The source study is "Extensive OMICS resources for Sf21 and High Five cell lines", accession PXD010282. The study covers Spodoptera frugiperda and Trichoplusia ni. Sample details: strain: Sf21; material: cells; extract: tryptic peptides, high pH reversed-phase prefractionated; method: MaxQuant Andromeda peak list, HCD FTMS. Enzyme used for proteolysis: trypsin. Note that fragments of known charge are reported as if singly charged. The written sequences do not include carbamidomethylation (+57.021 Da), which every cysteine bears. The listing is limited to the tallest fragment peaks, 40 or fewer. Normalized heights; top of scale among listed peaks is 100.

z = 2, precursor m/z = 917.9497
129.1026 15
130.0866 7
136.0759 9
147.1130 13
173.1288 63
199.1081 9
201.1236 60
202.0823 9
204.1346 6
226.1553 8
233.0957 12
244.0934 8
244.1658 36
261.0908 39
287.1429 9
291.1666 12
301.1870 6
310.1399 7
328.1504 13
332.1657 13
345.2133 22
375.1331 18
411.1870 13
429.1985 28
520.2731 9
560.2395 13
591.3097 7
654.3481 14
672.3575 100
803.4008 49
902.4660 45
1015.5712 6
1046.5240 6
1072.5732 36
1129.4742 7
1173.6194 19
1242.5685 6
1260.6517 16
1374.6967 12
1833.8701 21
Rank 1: SIMENSTGIVMPTETPK
Confidence in the match: 99%
Also possible: none
Modifications: none; Calculated mass: 1833.8852 Da; Intensity explained: 84%; Residues the ladder does not order: S1-I2, G8-I9, P12-E14
Peaks accounted for:
129.1026 15 y1-H2O
130.0866 7 y1-NH3
136.0759 9 ?
147.1130 13 y1
173.1288 63 a2
199.1081 9 internal PT
201.1236 60 b2
202.0823 9 internal NS
204.1346 6 ?
226.1553 8 y2-H2O
233.0957 12 internal ME-CO
244.0934 8 internal EN
244.1658 36 y2
261.0908 39 internal ME
287.1429 9 ?
291.1666 12 ?
301.1870 6 ?
310.1399 7 internal PTE-H2O
328.1504 13 internal PTE
332.1657 13 b3
345.2133 22 y3
375.1331 18 internal MEN
411.1870 13 ?
429.1985 28 internal PTET
520.2731 9 ?
560.2395 13 ?
591.3097 7 ?
654.3481 14 y6-H2O
672.3575 100 y6
803.4008 49 y7
902.4660 45 y8
1015.5712 6 ?
1046.5240 6 ?
1072.5732 36 y10
1129.4742 7 ?
1173.6194 19 y11
1242.5685 6 ?
1260.6517 16 y12
1374.6967 12 y13
1833.8701 21 ?